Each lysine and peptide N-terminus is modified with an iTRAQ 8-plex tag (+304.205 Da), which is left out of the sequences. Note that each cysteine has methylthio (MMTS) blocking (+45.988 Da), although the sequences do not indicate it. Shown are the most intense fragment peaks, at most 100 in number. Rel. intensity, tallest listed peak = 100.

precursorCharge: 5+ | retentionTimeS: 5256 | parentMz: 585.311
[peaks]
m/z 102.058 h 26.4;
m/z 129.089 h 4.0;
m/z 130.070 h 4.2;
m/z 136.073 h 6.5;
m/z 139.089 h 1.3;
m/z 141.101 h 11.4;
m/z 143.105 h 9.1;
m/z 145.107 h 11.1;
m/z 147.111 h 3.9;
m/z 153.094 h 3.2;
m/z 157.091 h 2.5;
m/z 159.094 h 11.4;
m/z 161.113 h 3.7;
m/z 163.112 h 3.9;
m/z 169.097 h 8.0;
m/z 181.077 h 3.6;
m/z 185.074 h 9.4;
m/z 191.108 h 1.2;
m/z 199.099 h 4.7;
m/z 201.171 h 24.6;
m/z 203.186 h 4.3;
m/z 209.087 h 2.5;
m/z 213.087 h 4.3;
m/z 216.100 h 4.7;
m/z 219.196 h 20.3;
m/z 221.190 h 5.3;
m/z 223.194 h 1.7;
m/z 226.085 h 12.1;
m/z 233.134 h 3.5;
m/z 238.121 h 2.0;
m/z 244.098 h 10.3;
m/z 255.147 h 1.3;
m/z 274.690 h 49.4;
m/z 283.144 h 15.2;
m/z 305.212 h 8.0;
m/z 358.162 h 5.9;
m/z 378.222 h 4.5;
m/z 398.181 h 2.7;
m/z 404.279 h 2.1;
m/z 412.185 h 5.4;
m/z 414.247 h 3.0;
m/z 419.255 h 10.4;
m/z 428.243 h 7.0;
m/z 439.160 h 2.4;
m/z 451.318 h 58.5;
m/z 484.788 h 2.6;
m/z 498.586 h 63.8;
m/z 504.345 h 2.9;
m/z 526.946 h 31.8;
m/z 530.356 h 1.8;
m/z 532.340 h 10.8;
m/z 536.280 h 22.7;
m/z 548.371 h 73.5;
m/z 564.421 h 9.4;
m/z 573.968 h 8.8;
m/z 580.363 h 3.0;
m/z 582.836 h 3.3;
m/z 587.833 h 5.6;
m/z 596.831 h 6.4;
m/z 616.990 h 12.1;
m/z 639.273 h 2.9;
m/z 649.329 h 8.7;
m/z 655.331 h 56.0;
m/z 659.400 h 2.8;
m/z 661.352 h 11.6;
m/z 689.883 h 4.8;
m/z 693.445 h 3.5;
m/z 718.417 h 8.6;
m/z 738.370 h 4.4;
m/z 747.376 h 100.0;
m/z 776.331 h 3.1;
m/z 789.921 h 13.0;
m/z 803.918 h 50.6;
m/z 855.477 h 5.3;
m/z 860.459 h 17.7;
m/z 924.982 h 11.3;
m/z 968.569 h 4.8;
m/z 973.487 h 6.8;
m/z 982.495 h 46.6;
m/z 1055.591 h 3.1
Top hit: NLWHLSHEGDILEDPANEPK (very strong)
Molecular formula: C116[13C]14H200N34[15N]2O40 | Theoretical neutral mass: 2921.5133 Da | Share of listed intensity explained: 69% | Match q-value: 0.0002
Fragment annotation: y1 451.32, y2 548.37, y2²⁺ 274.69, b1 419.26, b2 532.34, b3 718.42, b4 855.48, b4²⁺ 428.24, b5 968.57, b5²⁺ 484.79, b6 1055.59, b7²⁺ 596.83, b8²⁺ 661.35, b10²⁺ 747.38, b10³⁺ 498.59, b11²⁺ 803.92, b11³⁺ 536.28, b12²⁺ 860.46, b13²⁺ 924.98, b13³⁺ 616.99, b14²⁺ 982.50, b14³⁺ 655.33, y2-H2O 530.36, y3-H2O 659.40, b10-H2O²⁺ 738.37, b14-H2O²⁺ 973.49, a2 504.35, int(PA-CO) 141.10, int(PA) 169.10, int(DP) 213.09, int(LED) 358.16, int(PANE) 412.19, int(HEGD) 439.16, Imm-W 159.09, cleaved tag 305.21

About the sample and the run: Species listed for the study: Lupinus albus and Lupinus mutabilis. Digestion enzyme: trypsin. Which instrument? Q Exactive.